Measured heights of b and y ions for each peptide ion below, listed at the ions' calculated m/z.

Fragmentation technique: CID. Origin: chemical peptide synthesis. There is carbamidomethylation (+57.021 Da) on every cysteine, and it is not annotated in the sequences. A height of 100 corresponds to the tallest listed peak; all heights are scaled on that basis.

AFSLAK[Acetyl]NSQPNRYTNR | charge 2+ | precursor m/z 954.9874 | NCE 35
- mass=289.162;height=11 (y2)
- mass=306.145;height=16 (b3)
- mass=390.210;height=29 (y3)
- mass=419.229;height=5 (b4)
- mass=490.266;height=14 (b5)
- mass=495.256;height=31 (b9++)
- mass=524.768;height=6 (y8++)
- mass=553.273;height=84 (y4)
- mass=568.284;height=28 (y9++)
- mass=600.804;height=5 (b11++)
- mass=625.305;height=27 (y10++)
- mass=660.372;height=29 (b6)
- mass=709.374;height=14 (y5)
- mass=710.358;height=38 (y11++)
- mass=745.877;height=56 (y12++)
- mass=760.386;height=6 (b13++)
- mass=774.414;height=21 (b7)
- mass=802.419;height=50 (y13++)
- mass=810.910;height=5 (b14++)
- mass=823.417;height=7 (y6)
- mass=845.935;height=42 (y14++)
- mass=861.446;height=100 (b8)
- mass=867.932;height=15 (b15++)
- mass=919.469;height=39 (y15++)
- mass=920.470;height=49 (y7)
- mass=989.505;height=35 (b9)
- mass=1048.528;height=19 (y8)
- mass=1086.558;height=3 (b10)
- mass=1135.560;height=15 (y9)
- mass=1200.601;height=5 (b11)
- mass=1249.603;height=11 (y10)
- mass=1356.702;height=54 (b12)
- mass=1419.709;height=5 (y11)
- mass=1490.746;height=3 (y12)
- mass=1519.765;height=20 (b13)
- mass=1603.830;height=5 (y13)
- mass=1620.813;height=25 (b14)
- mass=1690.862;height=10 (y14)
- mass=1734.856;height=67 (b15)

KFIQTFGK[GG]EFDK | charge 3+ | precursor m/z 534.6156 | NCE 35
- mass=259.160;height=6 (b4++)
- mass=262.140;height=13 (y2)
- mass=269.629;height=1 (y4++)
- mass=276.171;height=3 (b2)
- mass=309.684;height=3 (b5++)
- mass=383.218;height=2 (b6++)
- mass=389.255;height=16 (b3)
- mass=390.698;height=21 (y5++)
- mass=409.208;height=22 (y3)
- mass=411.729;height=2 (b7++)
- mass=419.209;height=33 (y6++)
- mass=492.743;height=27 (y7++)
- mass=517.313;height=21 (b4)
- mass=538.251;height=6 (y4)
- mass=543.267;height=9 (y8++)
- mass=597.319;height=9 (b9++)
- mass=607.296;height=7 (y9++)
- mass=618.361;height=40 (b5)
- mass=663.838;height=15 (y10++)
- mass=670.854;height=10 (b10++)
- mass=728.367;height=34 (b11++)
- mass=737.372;height=65 (y11++)
- mass=765.429;height=17 (b6)
- mass=780.389;height=16 (y5)
- mass=822.451;height=6 (b7)
- mass=837.410;height=100 (y6)
- mass=984.479;height=11 (y7)
- mass=1085.526;height=6 (y8)
- mass=1213.585;height=2 (y9)

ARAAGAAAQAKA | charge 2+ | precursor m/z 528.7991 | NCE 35
- mass=218.150;height=10 (y2)
- mass=285.161;height=1 (b7++)
- mass=289.187;height=6 (y3)
- mass=320.680;height=3 (b8++)
- mass=370.220;height=5 (b4)
- mass=384.709;height=13 (b9++)
- mass=417.246;height=4 (y4)
- mass=420.228;height=12 (b10++)
- mass=484.275;height=15 (b11++)
- mass=488.283;height=3 (y5)
- mass=493.281;height=18 (y11++)
- mass=498.278;height=6 (b6)
- mass=559.320;height=6 (y6)
- mass=569.315;height=9 (b7)
- mass=630.357;height=2 (y7)
- mass=640.353;height=15 (b8)
- mass=687.378;height=6 (y8)
- mass=768.411;height=41 (b9)
- mass=839.448;height=100 (b10)

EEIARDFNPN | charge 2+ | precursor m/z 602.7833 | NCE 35
- mass=230.114;height=100 (y2)
- mass=259.092;height=6 (b2)
- mass=344.156;height=15 (y3)
- mass=372.177;height=3 (b3)
- mass=417.199;height=3 (y7++)
- mass=443.214;height=2 (b4)
- mass=473.741;height=7 (y8++)
- mass=488.230;height=12 (b8++)
- mass=491.225;height=5 (y4)
- mass=536.757;height=15 (b9++)
- mass=538.262;height=7 (y9++)
- mass=714.342;height=3 (b6)
- mass=762.353;height=8 (y6)
- mass=833.390;height=11 (y7)
- mass=861.410;height=14 (b7)
- mass=946.474;height=8 (y8)
- mass=975.453;height=100 (b8)

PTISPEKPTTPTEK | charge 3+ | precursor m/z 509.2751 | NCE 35
- mass=199.108;height=12 (b2)
- mass=312.192;height=3 (b3)
- mass=338.679;height=1 (y6++)
- mass=377.203;height=1 (y3)
- mass=387.206;height=33 (y7++)
- mass=399.224;height=9 (b4)
- mass=425.737;height=2 (b8++)
- mass=451.253;height=12 (y8++)
- mass=474.256;height=7 (y4)
- mass=476.261;height=1 (b9++)
- mass=496.277;height=3 (b5)
- mass=564.301;height=26 (y10++)
- mass=575.304;height=5 (y5)
- mass=607.817;height=42 (y11++)
- mass=625.319;height=18 (b6)
- mass=664.359;height=100 (y12++)
- mass=676.351;height=8 (y6)
- mass=690.356;height=3 (b13++)
- mass=714.883;height=62 (y13++)
- mass=753.414;height=13 (b7)
- mass=773.404;height=49 (y7)
- mass=901.499;height=2 (y8)
- mass=1127.594;height=1 (y10)